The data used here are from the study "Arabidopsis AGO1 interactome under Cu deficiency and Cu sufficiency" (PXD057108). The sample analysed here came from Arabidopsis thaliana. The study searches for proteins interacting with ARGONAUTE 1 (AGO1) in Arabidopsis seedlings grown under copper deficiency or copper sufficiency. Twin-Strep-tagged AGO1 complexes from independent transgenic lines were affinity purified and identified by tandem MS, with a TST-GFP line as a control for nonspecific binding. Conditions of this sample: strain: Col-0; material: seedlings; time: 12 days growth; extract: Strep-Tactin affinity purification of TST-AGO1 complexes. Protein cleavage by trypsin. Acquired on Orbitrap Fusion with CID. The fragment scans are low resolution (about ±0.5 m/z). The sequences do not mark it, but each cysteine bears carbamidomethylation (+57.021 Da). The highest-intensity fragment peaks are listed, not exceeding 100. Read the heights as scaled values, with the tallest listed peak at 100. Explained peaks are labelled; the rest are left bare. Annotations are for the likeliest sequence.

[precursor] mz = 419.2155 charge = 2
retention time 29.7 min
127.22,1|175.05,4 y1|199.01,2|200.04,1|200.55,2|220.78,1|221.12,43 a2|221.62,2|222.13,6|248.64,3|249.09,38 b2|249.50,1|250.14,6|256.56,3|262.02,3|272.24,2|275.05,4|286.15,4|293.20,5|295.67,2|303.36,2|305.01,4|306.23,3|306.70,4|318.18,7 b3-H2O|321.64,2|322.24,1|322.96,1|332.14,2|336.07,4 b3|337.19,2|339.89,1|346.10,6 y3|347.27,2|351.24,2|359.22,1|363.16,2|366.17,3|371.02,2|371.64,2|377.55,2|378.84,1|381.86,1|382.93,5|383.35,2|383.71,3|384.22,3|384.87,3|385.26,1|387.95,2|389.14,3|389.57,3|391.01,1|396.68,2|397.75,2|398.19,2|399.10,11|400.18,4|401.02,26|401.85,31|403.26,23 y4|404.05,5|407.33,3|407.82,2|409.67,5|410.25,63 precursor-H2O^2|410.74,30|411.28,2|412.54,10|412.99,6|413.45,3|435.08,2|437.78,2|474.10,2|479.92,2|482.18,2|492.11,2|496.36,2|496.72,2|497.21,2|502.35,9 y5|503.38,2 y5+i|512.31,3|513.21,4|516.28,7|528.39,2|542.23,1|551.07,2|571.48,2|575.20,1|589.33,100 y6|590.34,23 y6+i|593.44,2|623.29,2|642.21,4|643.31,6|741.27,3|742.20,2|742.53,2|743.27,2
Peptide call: TFSVGGNR
Confidence in the match: 0.95
Mods: none
Error: +2.8 ppm
Cleavages seen: 5 of 7
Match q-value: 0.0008
Precursor neutral mass: 836.416 Da
Order not fixed by the main ion series: T1-F2, G6-N7